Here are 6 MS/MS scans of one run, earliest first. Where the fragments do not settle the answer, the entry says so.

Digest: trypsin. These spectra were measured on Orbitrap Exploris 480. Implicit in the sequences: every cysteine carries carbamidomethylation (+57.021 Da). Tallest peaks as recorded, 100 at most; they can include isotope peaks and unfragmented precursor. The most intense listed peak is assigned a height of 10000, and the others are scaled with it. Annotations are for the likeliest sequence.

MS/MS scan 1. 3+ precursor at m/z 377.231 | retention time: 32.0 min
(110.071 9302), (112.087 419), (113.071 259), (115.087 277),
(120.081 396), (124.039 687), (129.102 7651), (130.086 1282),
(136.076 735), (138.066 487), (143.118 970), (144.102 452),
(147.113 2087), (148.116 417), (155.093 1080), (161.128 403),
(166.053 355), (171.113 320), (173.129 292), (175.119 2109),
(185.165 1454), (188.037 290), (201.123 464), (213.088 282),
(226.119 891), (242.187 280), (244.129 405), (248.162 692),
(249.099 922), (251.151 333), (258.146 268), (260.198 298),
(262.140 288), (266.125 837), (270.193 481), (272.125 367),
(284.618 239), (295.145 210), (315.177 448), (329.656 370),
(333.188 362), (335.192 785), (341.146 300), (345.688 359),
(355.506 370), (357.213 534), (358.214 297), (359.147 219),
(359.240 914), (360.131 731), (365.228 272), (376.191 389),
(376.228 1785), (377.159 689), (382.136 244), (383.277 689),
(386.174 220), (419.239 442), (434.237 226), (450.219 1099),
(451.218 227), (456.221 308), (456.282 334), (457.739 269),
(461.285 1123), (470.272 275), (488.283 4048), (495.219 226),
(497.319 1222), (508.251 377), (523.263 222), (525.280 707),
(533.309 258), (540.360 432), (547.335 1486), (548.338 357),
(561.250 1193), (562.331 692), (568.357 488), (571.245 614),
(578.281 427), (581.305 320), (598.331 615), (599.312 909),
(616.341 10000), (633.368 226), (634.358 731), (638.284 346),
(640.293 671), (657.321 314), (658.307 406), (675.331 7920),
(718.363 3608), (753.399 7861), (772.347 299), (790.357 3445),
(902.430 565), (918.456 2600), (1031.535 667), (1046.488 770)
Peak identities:
y6-NH3: 616.34
y1-H2O: 129.10
y1: 147.11
y1-NH3: 130.09
b4: 497.32
y4: 461.29
y5: 562.33
b3: 383.28
b5: 568.36
b2: 270.19
a5: 540.36
R-NH3 immonium: 112.09
y1 13C: 148.12
y6: 633.37
What it could be:
* RLINATTGRK, 0.90
PTMs: none | Calculated monoisotopic mass: 1128.6727 Da

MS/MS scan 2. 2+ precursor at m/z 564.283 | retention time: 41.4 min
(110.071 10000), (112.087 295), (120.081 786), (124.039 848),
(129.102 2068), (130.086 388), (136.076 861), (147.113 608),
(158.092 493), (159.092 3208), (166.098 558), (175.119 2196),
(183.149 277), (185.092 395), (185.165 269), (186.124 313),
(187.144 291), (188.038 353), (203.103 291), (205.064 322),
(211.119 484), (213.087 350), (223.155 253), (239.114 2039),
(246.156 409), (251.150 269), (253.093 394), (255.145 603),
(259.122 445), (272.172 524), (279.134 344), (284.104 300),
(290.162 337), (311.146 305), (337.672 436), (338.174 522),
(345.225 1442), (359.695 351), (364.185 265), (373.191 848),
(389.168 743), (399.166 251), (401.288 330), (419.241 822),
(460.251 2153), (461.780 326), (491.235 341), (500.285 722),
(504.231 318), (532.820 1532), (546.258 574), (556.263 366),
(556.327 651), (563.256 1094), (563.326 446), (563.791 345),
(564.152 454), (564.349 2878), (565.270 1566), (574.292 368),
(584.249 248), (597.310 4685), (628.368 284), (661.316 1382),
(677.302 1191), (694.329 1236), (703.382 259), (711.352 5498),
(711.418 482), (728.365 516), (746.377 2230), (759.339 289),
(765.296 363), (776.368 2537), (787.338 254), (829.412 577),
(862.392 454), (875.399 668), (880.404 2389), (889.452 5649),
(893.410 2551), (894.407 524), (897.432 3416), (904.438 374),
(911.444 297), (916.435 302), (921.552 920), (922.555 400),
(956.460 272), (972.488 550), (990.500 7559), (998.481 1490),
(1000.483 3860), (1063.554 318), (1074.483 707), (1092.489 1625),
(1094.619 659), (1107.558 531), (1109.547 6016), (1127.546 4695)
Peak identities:
H immonium: 110.07
y8: 990.50
y7: 889.45
y6: 776.37
y1: 175.12
b2: 239.11
y3: 419.24
F immonium: 120.08
y2-NH3: 255.15
y8-H2O: 972.49
y2: 272.17
y1-NH3: 158.09
a2: 211.12
R-NH3 immonium: 112.09
y6-NH3: 759.34
What it could be:
* HTINNEFPR, 0.90
PTMs: none | Calculated monoisotopic mass: 1126.5520 Da

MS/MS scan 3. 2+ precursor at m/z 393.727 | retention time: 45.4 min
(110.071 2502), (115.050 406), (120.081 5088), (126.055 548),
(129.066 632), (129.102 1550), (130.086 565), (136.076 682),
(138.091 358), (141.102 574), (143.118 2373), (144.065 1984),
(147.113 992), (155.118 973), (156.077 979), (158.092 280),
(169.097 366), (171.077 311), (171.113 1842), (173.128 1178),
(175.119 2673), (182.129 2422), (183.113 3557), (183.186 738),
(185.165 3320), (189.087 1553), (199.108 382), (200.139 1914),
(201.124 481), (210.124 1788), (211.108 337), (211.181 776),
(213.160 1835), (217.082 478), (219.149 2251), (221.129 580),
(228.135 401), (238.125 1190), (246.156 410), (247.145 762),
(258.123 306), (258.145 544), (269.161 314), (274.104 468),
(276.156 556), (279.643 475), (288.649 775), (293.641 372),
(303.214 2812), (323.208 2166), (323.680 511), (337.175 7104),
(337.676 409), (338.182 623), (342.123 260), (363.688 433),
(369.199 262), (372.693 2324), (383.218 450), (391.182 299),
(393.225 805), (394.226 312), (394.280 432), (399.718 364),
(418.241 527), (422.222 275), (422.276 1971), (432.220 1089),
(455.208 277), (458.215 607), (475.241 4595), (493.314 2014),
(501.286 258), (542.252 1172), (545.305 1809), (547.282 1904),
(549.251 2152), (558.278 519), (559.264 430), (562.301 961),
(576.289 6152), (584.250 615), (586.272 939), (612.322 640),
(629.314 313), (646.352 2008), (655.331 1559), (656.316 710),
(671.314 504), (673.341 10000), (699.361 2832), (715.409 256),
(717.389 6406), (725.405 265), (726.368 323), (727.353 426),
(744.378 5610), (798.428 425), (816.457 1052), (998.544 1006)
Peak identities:
y1: 175.12
y5: 545.31
y4: 432.22
b2: 129.07
y2: 246.16
y1-NH3: 158.09
y7: 715.41
What it could be:
* AGILGEAR, 0.75
Probable second peptide in the scan: DTFVAVEDKR (3+, m/z 393.87): b2 217.08, y2 303.21, y3 418.24, y4 547.28, y5 646.35, y6 717.39, y7 816.46

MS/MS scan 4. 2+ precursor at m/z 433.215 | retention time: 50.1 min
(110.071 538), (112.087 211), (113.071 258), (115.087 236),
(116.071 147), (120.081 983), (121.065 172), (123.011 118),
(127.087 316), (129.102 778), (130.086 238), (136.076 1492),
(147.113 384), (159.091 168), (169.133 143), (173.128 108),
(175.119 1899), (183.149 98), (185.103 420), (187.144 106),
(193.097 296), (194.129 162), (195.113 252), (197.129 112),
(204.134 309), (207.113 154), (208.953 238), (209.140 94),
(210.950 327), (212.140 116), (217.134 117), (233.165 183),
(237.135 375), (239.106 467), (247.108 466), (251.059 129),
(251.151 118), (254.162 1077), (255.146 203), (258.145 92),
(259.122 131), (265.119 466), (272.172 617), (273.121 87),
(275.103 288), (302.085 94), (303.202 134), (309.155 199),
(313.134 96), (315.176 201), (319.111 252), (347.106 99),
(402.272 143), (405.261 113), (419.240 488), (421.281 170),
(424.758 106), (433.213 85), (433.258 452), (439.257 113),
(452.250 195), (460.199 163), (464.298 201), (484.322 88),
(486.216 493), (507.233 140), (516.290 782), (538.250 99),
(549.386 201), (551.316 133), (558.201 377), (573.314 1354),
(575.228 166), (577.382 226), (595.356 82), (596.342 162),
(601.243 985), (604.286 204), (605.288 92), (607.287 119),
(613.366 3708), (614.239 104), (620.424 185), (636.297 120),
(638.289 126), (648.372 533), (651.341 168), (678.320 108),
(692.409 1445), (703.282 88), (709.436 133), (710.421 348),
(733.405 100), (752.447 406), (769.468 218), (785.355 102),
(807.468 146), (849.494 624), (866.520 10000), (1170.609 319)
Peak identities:
y1: 175.12
Y immonium: 136.08
y5: 573.31
y2-H2O: 254.16
F immonium: 120.08
y4: 516.29
y2: 272.17
y3: 419.24
a2: 265.12
b2-H2O: 275.10
R-NH3 immonium: 112.09
y2-NH3: 255.15
parent^2+: 433.21
What it could be:
* EYGPFPR, 0.90
PTMs: none | Calculated monoisotopic mass: 864.4130 Da

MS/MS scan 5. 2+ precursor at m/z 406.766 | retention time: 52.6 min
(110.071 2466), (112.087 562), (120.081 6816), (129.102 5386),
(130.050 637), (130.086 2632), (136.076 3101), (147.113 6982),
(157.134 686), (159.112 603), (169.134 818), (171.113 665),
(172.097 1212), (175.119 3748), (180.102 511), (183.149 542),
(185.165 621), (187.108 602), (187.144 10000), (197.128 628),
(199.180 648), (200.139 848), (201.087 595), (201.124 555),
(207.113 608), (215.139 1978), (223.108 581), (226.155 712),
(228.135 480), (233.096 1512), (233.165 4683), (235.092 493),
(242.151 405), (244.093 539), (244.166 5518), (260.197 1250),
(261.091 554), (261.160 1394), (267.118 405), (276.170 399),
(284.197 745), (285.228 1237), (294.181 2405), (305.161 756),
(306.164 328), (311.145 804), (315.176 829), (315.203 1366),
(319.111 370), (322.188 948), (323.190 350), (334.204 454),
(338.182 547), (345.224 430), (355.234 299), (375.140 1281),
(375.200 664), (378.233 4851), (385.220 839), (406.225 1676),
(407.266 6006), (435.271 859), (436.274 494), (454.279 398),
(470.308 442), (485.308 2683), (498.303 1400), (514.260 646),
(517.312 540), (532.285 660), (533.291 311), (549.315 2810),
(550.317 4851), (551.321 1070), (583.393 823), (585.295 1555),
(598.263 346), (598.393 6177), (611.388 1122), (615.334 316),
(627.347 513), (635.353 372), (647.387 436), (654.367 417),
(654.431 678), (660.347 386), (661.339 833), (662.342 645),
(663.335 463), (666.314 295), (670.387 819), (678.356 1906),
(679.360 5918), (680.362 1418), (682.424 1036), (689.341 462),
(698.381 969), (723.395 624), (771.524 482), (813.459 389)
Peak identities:
a2: 187.14
y1: 147.11
y6: 598.39
y2: 244.17
y1-H2O: 129.10
y5: 485.31
y1-NH3: 130.09
b2: 215.14
y3: 315.20
internal-IIG: 284.20
y2-H2O: 226.16
b2-H2O: 197.13
internal-GIA: 242.15
internal-IGIA: 355.23
What it could be:
* TIIGIAPK, 0.65

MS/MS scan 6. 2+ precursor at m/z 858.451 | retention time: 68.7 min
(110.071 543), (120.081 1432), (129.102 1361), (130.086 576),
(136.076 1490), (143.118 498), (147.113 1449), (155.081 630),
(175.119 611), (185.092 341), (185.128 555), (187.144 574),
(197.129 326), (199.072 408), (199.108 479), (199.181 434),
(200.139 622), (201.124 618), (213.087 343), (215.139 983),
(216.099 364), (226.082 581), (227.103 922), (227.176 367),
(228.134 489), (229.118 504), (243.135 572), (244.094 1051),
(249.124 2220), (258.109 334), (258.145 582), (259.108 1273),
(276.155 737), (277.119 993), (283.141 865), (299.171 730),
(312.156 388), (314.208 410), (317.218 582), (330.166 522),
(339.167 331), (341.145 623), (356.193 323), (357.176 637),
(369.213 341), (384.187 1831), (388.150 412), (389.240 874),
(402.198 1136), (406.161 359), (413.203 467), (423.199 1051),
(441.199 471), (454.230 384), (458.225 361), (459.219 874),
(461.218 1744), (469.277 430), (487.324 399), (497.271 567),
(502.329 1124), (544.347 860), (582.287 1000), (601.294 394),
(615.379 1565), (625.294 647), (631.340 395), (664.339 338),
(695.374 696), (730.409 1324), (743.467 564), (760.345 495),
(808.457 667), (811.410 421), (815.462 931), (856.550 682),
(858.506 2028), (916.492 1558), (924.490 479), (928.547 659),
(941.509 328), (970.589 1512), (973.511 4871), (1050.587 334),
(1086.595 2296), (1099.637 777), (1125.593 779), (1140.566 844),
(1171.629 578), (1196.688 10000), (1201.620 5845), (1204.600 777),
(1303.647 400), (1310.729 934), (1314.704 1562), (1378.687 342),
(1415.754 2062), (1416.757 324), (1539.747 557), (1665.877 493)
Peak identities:
y10: 1196.69
a2: 249.12
y8: 970.59
y1: 147.11
F immonium: 120.08
y1-H2O: 129.10
b2-H2O: 259.11
y4: 502.33
internal-PENLQ: 582.29
b2: 277.12
y11: 1310.73
y3: 389.24
y9: 1099.64
y2: 276.16
internal-PENLQI: 695.37
y7: 856.55
internal-ENL: 357.18
internal-ENP: 341.15
y2-H2O: 258.15
y1-NH3: 130.09
y6: 743.47
internal-NLQI: 469.28
b3-H2O: 388.15
internal-PENL: 454.23
b3: 406.16
internal-ENL-H2O: 339.17
internal-NLQ: 356.19
What it could be:
* EFENPENLQILLEK, 0.99
PTMs: none | Calculated monoisotopic mass: 1714.8778 Da